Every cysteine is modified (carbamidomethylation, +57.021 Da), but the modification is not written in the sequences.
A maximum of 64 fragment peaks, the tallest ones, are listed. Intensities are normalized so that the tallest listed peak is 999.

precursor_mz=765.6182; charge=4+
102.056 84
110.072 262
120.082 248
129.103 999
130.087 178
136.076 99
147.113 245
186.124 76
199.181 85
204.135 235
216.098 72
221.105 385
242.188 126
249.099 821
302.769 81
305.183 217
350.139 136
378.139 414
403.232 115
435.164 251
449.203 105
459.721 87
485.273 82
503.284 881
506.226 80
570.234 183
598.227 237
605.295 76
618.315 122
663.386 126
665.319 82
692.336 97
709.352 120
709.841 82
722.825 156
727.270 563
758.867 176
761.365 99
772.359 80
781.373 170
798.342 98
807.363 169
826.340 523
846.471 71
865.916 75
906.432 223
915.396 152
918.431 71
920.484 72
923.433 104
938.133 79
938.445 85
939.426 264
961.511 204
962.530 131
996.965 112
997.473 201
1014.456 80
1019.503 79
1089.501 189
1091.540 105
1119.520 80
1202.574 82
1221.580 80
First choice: (-17.03)-QHEGYEVLKFDDVVTNLGNHYDPTTGK
Probability: 99%
Modifications: cyclisation to pyroglutamate on the N-terminus | Molecular formula: C136H199N35O46 | Calculated monoisotopic mass: 3058.4308 Da | Error: +4.2 ppm | Explained intensity: 80% | Bonds covered: 21 of 26 | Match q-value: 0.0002 | Neutral mass: 3058.444 Da | Order not shown by the fragments: Q1-H2, V14-N16, G18-N19, P23-T24
Fragment annotation: immonium E at 102.06; immonium H at 110.07; immonium F at 120.08; y1-H2O at 129.10; y1-NH3 at 130.09; immonium Y at 136.08; y1 at 147.11; y2-H2O at 186.12; y2 at 204.14; TN internal at 216.10; a2 at 221.11; LK internal at 242.19; b2 at 249.10; y3 at 305.18; b3 at 378.14; b4 at 435.16; GYEV internal at 449.20; y8²⁺ at 459.72; y5-H2O at 485.27; y5 at 503.28; KFDD internal at 506.23; a5 at 570.23; b5 at 598.23; y6 at 618.32; b11²⁺ at 665.32; b12²⁺ at 722.83; b6 at 727.27; y14²⁺ at 758.87; p-NH3⁴⁺ at 761.37; b13²⁺ at 772.36; y7 at 781.37; a7 at 798.34; b7 at 826.34; y16²⁺ at 865.92; y8 at 918.43; y17²⁺ at 923.43; b8 at 939.43; y18²⁺ at 996.97; y18²⁺ M+1 at 997.47; y9-H2O at 1014.46; y10 at 1089.50; y11 at 1202.57; b21²⁺ at 1221.58

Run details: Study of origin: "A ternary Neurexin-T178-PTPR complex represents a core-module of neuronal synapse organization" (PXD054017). Organisms in this study: Mus musculus and Rattus norvegicus. The proteins underwent trypsin digestion. Spectra were acquired by HCD fragmentation.